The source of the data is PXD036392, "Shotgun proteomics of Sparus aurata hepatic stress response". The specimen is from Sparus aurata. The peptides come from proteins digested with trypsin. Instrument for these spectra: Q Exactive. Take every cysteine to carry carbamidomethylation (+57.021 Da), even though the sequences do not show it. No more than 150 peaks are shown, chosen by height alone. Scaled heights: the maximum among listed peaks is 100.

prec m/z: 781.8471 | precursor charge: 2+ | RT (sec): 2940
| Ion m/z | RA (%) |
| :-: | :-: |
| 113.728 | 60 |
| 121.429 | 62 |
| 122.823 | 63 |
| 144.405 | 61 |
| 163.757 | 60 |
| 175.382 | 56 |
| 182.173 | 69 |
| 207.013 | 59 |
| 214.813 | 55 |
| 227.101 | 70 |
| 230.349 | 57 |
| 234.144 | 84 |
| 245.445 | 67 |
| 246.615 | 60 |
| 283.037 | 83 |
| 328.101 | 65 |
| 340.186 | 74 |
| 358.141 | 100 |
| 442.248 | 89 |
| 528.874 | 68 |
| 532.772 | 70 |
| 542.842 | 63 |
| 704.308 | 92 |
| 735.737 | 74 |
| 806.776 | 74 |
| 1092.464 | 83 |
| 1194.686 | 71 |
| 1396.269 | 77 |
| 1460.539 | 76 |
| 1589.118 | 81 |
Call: MPELAESTPEEDSK (probable, 90%)
Modified residues: none; Elemental formula: C64H103N15O28S; From protein: Macrophage-capping protein (CAPG, A0A671VU84); Observed mass: 1561.680 Da
Ions assigned:
ion	m/z
b3	358.141
y6	704.308
y2	234.144
y10	1092.464